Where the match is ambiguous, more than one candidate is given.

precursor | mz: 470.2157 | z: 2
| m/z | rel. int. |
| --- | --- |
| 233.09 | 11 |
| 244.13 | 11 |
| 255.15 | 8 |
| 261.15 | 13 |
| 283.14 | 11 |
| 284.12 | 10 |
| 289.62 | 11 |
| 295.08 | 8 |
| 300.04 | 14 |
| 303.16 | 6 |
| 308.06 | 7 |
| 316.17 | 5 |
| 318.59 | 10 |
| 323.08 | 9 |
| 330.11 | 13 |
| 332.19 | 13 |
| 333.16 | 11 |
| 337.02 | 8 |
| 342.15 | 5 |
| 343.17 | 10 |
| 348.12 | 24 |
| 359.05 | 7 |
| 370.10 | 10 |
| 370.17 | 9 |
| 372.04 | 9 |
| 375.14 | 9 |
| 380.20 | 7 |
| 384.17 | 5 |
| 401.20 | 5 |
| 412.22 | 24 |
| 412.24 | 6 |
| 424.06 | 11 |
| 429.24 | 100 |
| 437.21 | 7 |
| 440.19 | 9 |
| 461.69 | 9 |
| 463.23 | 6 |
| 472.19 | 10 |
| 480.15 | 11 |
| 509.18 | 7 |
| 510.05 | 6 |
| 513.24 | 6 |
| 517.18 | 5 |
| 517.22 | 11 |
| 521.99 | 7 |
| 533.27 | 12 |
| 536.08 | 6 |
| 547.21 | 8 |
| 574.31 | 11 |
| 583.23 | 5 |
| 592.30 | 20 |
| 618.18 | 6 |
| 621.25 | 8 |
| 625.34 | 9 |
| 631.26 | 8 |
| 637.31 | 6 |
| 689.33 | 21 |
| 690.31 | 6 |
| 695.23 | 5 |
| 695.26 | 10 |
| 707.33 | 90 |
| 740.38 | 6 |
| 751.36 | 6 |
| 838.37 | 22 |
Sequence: TMDYPANK (99%)
Molecular formula: C40H62N10O14S
Matched intensity: 44%
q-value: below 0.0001
Protein: Acylamino-acid-releasing enzyme (CCNA_02065, A0A0H3C9P9)
Neutral mass: 938.417 Da
Fragment ions: {"429.24": "y4", "707.33": "y6", "412.22": "y4-NH3", "348.12": "b3", "838.37": "y7", "592.30": "y5", "330.11": "b3-H2O", "261.15": "y2", "332.19": "y3", "233.09": "b2", "244.13": "y2-NH3"}

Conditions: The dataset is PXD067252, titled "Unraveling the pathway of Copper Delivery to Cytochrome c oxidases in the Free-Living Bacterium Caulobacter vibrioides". Sample organism: Caulobacter vibrioides NA1000. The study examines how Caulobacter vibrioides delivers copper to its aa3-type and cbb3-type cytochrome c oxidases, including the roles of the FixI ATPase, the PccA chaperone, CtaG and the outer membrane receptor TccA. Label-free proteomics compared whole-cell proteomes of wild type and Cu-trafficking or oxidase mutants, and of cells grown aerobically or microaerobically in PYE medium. enzyme=trypsin. Acquired on timsTOF Pro.